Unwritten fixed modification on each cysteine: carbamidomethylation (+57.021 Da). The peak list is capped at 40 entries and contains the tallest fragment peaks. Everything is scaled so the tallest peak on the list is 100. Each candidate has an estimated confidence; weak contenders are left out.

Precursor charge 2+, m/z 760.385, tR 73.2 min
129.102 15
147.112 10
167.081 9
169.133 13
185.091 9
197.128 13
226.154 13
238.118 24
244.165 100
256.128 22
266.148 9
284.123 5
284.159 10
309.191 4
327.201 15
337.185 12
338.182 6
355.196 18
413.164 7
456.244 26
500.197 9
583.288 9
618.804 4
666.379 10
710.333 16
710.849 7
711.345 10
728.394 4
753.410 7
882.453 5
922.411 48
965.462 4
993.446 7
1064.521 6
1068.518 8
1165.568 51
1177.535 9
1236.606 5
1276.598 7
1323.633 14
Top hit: VPSAPGQ[+0.9840]ESPIPDPK
Probability: 0.98
Modified residues: deamidation on Q7 | Theoretical neutral mass: 1518.7566 Da | Cleavages seen: 11 of 14
Fragment annotation:
mz,ion
147.11,y1 +K
244.17,y2 +P
456.24,y4 +PD
666.38,y6 +PI
753.41,y7 +S
882.45,y8 +E
1068.52,y10 +GQ[+0.9840]
1165.57,y11 +P
583.29,y11(2+)
1236.61,y12 +A
618.80,y12(2+)
1323.63,y13 +S
710.85,y14(2+) +P
197.13,b2 +VP
284.16,b3 +S
355.20,b4 +A
1064.52,b11
1276.60,b13 +PD
129.10,y1-H2O
226.15,y2-H2O
266.15,b3-H2O
337.19,b4-H2O
169.13,a2
327.20,a4
167.08,internal PS-H2O
185.09,internal PS
238.12,internal PSA-H2O
256.13,internal PSA
284.12,internal PGQ[+0.9840]
413.16,internal PGQ[+0.9840]E
500.20,internal PGQ[+0.9840]ES
711.35,y14(2+) 13C

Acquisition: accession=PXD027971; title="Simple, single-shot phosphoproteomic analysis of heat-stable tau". The study's record names Macaca mulatta and Rattus norvegicus. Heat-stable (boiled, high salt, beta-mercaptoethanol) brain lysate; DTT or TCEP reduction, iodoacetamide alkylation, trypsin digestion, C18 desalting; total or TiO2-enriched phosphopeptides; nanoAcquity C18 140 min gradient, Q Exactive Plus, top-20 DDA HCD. The sample: material: dorsolateral prefrontal cortex; time: 15.5 years of age; age group: young; extract: heat-stable fraction, total lysate (unenriched). The protease used was trypsin.